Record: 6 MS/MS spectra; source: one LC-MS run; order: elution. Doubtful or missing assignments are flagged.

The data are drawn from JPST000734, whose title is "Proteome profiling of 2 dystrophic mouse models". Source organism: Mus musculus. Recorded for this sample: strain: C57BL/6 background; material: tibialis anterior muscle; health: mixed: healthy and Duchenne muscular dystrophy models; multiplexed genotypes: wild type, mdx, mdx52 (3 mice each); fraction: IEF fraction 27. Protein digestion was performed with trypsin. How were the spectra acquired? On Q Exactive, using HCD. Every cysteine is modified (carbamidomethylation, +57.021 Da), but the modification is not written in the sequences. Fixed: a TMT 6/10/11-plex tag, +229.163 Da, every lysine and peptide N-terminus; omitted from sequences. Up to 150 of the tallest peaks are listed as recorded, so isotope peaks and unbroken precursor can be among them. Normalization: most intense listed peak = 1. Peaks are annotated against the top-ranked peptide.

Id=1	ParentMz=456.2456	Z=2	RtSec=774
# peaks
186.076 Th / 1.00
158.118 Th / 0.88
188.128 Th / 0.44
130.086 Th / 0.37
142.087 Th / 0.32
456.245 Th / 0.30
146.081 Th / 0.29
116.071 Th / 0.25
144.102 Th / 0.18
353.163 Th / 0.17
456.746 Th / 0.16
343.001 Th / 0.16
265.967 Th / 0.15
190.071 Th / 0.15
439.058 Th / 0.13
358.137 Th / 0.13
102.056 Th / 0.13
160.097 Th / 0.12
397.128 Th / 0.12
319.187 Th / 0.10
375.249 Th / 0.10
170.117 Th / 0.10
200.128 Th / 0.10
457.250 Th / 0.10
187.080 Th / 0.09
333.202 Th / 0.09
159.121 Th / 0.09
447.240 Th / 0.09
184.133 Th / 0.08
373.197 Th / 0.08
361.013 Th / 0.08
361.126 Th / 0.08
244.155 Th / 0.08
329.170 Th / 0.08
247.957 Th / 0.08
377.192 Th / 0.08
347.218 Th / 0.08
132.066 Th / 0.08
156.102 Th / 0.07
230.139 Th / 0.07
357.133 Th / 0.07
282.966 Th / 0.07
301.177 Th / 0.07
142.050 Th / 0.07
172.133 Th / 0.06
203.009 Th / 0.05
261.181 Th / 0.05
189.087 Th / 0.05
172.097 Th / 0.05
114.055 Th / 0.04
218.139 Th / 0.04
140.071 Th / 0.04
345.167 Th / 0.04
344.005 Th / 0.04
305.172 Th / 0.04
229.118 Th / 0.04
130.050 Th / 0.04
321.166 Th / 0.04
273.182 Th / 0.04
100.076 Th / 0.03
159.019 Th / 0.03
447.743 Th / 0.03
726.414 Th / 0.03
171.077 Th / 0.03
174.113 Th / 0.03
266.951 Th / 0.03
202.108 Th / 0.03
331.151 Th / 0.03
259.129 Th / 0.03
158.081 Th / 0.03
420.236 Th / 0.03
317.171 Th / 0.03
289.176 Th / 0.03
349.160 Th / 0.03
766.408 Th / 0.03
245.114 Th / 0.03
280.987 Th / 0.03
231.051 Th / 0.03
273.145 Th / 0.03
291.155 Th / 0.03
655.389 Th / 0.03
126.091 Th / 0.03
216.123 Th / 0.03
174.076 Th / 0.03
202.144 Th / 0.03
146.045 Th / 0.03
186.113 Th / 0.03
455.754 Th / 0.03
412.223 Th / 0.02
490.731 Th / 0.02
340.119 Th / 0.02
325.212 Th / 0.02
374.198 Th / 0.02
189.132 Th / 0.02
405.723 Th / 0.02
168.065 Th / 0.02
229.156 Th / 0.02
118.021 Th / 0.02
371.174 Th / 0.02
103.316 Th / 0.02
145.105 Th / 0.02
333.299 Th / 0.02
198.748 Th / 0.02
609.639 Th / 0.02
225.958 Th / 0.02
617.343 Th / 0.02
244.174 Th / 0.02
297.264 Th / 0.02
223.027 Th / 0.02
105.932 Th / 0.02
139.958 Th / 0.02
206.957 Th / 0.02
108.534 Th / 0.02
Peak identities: none made
Call: no peptide assigned

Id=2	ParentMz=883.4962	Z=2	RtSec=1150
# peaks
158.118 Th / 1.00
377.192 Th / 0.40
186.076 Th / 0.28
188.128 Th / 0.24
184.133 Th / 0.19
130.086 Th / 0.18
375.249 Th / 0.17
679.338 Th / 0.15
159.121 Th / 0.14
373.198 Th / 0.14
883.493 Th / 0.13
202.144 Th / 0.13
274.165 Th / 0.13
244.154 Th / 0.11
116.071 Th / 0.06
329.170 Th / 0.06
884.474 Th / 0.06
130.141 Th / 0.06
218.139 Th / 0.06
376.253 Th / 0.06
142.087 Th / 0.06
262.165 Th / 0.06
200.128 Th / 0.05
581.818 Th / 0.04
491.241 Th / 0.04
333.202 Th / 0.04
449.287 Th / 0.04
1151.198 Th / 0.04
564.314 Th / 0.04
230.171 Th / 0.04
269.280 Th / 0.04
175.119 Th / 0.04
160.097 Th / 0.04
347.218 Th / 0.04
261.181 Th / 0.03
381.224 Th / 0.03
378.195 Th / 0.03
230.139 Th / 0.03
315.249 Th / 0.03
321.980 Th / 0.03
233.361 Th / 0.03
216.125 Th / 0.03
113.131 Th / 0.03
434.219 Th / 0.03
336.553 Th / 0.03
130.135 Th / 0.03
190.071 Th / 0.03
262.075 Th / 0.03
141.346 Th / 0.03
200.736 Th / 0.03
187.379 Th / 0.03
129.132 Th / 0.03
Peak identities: none made
Call: unidentified

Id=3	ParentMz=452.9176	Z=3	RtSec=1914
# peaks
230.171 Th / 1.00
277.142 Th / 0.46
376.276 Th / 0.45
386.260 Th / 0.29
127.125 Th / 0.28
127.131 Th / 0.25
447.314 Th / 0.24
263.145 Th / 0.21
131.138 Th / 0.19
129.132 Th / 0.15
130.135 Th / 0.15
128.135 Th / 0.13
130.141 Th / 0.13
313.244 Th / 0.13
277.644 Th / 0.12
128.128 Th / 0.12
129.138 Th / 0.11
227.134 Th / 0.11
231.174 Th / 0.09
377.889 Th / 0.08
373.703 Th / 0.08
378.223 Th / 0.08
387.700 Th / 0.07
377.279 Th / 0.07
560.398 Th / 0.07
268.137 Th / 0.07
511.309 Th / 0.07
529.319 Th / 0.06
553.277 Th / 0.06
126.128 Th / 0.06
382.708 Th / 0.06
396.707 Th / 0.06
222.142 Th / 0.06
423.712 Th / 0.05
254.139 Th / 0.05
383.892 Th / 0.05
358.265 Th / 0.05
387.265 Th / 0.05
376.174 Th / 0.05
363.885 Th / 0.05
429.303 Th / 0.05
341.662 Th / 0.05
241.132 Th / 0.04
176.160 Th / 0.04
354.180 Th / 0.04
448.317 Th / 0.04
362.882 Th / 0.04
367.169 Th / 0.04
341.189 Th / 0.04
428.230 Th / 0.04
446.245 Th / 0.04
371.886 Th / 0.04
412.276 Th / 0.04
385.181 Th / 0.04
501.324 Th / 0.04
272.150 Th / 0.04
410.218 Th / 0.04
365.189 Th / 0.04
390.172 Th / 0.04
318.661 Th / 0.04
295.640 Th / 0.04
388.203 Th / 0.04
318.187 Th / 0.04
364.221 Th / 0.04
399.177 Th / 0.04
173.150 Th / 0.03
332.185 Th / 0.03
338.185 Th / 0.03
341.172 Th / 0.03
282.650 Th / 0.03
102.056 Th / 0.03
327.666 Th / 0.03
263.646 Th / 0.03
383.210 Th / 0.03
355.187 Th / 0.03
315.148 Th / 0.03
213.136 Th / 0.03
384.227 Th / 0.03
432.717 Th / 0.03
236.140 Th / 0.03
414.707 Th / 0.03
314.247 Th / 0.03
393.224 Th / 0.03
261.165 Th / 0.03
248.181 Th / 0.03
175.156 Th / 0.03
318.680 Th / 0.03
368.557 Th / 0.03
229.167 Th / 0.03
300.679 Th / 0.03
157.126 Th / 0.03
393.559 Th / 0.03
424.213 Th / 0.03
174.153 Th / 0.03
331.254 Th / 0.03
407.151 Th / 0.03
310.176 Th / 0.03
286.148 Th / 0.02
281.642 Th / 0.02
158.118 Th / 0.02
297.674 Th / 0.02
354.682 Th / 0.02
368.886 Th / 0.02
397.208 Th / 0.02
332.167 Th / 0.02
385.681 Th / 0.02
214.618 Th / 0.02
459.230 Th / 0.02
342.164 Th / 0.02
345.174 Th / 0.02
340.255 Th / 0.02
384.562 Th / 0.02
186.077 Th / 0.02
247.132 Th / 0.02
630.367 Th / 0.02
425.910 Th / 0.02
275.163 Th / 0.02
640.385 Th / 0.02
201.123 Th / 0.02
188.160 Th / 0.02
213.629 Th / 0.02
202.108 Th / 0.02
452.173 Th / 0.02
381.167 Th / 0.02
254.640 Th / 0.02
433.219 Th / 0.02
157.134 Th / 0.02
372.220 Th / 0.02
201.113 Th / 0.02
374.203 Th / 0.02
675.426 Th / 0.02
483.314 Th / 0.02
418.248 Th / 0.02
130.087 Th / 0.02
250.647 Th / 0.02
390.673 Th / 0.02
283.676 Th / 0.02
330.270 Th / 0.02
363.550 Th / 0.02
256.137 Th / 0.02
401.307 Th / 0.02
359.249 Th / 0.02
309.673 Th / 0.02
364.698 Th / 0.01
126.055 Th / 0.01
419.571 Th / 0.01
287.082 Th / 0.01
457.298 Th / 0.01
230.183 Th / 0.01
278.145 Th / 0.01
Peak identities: none made
Call: no confident match

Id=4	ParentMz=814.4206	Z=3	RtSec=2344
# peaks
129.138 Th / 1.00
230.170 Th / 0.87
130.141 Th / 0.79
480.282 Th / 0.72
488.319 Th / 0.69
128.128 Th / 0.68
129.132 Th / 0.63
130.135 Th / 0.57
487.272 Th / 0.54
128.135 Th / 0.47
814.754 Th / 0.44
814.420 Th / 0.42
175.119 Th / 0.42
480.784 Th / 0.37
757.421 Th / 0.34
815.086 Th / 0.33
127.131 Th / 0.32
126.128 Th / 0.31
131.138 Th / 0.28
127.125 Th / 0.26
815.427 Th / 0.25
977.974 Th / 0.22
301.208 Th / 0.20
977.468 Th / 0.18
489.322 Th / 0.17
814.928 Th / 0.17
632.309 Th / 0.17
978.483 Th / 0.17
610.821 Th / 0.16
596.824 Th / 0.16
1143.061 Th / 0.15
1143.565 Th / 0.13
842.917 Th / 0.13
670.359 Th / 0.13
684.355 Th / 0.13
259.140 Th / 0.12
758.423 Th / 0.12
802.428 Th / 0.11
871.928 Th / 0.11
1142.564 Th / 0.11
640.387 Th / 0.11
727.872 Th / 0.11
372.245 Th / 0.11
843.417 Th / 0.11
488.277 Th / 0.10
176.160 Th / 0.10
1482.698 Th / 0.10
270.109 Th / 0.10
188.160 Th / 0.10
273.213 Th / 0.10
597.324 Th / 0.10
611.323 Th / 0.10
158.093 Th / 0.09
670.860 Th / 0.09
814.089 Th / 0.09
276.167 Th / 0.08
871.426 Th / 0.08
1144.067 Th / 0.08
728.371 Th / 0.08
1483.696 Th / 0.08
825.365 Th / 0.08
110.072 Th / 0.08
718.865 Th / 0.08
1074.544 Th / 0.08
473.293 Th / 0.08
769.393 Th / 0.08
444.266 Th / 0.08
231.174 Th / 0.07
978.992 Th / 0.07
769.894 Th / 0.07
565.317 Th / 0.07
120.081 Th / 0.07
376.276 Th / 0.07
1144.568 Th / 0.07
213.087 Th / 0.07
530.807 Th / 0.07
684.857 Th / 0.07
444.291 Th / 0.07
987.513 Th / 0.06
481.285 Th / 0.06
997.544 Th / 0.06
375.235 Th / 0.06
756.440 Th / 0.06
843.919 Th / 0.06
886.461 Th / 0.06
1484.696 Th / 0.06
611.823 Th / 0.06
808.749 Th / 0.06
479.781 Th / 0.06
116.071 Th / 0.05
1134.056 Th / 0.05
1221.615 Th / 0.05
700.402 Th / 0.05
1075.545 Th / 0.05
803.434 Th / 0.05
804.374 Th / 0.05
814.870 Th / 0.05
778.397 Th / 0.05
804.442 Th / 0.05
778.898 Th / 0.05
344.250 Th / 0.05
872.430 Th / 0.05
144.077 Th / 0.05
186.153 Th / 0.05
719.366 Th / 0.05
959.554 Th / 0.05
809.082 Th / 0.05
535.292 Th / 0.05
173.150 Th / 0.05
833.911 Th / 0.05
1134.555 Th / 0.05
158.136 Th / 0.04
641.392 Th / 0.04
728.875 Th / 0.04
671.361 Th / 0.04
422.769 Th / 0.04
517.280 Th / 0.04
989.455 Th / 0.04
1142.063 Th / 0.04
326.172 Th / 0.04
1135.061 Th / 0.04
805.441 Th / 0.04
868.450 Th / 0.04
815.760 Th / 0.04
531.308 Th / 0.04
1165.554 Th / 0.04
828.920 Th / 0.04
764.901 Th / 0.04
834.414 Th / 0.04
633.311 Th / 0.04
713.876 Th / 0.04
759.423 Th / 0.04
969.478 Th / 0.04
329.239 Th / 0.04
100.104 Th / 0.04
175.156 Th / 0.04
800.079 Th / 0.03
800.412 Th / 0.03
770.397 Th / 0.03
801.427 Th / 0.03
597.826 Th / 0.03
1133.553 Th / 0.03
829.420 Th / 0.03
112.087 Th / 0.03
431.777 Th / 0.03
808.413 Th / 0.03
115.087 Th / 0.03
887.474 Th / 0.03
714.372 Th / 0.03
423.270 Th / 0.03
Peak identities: none made
Call: none found

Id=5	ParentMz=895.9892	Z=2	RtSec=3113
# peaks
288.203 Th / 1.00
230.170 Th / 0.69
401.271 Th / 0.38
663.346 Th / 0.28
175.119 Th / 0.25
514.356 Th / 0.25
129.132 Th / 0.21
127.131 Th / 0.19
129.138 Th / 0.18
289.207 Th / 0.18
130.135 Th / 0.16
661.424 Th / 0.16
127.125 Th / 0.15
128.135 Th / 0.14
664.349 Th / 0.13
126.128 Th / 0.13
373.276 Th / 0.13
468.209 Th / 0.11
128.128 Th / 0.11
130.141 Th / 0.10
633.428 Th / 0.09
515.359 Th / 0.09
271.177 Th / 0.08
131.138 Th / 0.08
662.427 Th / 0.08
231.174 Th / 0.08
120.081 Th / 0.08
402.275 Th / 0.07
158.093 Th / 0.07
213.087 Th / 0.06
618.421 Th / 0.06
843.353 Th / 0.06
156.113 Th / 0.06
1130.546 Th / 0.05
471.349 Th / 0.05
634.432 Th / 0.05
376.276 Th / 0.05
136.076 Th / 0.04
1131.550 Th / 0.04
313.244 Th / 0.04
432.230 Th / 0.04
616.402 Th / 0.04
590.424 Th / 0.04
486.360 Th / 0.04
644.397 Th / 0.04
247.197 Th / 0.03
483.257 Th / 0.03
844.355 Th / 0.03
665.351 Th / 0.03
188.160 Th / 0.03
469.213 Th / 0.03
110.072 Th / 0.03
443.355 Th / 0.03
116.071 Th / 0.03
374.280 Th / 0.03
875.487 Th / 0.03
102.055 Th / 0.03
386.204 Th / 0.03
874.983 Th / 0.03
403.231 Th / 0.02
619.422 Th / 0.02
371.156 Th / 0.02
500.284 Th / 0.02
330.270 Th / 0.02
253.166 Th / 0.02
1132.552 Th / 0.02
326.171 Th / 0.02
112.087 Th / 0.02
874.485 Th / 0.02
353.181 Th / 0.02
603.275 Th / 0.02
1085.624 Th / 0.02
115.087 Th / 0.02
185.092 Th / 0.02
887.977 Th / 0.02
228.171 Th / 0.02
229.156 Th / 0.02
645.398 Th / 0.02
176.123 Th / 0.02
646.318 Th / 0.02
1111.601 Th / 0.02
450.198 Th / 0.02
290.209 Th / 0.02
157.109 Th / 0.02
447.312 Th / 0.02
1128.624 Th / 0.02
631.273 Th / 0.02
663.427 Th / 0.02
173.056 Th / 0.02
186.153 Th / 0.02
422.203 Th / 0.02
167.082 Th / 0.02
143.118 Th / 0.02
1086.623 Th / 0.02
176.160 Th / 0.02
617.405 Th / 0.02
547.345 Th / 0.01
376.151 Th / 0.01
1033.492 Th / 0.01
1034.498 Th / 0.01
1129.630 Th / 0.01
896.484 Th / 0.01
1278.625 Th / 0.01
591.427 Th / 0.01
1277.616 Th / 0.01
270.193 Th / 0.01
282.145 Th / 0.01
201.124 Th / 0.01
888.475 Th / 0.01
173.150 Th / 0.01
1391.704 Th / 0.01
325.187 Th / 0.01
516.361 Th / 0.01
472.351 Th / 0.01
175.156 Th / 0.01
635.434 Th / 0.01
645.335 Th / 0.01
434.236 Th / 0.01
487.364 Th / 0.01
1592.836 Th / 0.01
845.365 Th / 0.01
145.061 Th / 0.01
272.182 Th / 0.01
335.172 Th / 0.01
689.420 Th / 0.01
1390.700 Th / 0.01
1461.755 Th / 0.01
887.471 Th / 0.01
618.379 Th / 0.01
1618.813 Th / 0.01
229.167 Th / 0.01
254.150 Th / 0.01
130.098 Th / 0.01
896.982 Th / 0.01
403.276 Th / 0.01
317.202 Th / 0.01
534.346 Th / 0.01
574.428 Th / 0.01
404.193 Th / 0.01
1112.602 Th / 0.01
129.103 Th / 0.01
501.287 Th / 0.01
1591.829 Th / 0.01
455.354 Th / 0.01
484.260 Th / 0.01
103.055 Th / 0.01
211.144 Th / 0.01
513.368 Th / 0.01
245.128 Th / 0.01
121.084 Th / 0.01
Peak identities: none made
Call: unknown

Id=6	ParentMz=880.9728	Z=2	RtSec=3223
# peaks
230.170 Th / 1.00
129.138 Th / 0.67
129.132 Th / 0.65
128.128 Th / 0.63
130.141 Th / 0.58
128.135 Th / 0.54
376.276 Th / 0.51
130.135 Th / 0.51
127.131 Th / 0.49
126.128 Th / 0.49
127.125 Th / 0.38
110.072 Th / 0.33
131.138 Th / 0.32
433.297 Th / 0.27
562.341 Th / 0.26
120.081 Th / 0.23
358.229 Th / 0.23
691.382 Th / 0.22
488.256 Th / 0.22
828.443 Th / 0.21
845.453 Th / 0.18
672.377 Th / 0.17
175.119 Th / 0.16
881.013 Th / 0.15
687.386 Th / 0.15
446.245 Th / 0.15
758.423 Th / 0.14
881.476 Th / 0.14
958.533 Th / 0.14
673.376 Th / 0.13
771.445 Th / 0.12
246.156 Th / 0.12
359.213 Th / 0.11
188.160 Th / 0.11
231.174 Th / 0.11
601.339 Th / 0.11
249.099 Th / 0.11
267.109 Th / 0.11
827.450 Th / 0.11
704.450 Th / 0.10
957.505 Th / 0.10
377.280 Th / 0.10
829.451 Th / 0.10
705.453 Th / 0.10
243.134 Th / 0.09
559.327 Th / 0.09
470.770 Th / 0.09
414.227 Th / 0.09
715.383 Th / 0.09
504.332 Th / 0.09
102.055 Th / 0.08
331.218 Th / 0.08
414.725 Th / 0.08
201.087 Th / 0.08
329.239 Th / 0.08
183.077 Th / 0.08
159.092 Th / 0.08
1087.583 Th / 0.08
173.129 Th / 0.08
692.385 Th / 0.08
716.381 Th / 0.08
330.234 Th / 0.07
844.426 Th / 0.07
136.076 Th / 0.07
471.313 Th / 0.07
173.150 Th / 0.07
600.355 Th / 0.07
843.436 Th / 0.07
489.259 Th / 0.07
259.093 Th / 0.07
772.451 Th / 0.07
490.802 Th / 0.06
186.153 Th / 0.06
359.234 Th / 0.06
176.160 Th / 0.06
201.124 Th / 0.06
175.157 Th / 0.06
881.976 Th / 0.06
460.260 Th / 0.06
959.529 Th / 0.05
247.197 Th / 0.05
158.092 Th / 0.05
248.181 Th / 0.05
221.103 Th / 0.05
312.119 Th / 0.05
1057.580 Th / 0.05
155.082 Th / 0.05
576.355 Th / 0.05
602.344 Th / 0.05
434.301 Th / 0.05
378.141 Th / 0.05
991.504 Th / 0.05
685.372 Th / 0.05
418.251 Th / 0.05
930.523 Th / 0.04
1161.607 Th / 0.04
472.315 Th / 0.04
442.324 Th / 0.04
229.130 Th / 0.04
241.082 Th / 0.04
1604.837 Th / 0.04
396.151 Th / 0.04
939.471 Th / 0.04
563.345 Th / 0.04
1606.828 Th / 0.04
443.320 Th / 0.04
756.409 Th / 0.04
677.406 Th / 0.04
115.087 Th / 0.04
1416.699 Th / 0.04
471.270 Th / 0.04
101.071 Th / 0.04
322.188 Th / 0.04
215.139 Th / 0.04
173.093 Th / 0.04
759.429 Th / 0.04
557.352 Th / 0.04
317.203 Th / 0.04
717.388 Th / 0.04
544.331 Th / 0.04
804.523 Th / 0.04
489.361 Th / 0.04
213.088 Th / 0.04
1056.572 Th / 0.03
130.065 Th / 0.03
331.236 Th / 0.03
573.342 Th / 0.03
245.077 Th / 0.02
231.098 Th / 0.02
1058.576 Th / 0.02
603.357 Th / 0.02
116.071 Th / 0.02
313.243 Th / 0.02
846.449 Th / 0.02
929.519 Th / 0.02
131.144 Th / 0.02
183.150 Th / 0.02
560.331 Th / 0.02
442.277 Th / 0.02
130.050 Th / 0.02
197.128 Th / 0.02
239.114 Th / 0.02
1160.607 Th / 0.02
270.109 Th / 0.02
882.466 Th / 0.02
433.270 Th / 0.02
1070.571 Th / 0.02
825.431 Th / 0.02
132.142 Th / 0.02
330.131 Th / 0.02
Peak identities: 175.119 -> y1 +R, 246.156 -> y2 +A, 1160.607 -> y10, 359.213 -> b1 +E, 488.256 -> b2 +E, 601.339 -> b3 +I, 672.377 -> b4 +A, 771.445 -> b5 +V, 158.092 -> y1-NH3, 229.130 -> y2-NH3, 331.218 -> a1, 460.260 -> a2, 573.342 -> a3, 102.055 -> imm. E, 159.092 -> imm. W, 230.170 -> whole tag, 126.128 -> reporter ion, 127.125 -> reporter ion, 127.131 -> reporter ion, 128.128 -> reporter ion, 128.135 -> reporter ion, 129.132 -> reporter ion, 129.138 -> reporter ion, 130.135 -> reporter ion, 130.141 -> reporter ion, 131.138 -> reporter ion, 131.144 -> reporter ion, 132.142 -> reporter ion M+1, 231.174 -> whole tag M+1, 489.259 -> b2 M+1, 602.344 -> b3 M+1, 673.376 -> b4 M+1, 772.451 -> b5 M+1
Call: EEIAVWTNLTEAR
Match confidence: fairly confident
Not ruled out: -
Formula: C75[13C]4H126N19[15N]O25; Backbone bonds with an ion: 7 of 12; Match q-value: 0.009